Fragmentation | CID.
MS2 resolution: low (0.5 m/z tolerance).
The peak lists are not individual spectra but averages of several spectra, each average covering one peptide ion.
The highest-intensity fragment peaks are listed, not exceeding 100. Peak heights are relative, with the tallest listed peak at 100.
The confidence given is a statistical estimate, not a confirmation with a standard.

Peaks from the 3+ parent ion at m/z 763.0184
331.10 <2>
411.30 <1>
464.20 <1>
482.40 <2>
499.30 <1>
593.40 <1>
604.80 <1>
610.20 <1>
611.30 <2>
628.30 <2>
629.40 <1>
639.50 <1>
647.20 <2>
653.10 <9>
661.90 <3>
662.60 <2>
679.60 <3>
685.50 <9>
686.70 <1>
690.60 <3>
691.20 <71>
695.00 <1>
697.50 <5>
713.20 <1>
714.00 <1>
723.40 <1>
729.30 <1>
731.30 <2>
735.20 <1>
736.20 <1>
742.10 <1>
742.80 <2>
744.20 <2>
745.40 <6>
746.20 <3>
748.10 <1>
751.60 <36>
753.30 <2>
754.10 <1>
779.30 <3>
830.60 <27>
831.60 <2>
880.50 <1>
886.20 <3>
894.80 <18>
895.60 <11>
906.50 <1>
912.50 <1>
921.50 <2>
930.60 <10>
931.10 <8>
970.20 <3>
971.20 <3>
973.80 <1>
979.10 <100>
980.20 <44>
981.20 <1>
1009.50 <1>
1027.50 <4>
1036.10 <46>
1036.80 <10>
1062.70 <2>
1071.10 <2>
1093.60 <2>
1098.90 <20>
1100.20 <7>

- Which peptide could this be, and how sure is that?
  - TDNPAECYANAQEQLNQHIK (very strong, 99%)

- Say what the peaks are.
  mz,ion
979.10,y17^2
691.20,y18^3
1036.10,y18^2
830.60,y14^2
894.80,y15^2
930.60,y16^2
653.10,y17^3 or y11-H2O^2
697.50,y12^2
661.90,y11^2
628.30,b6
331.10,b3
629.40,b6 M+1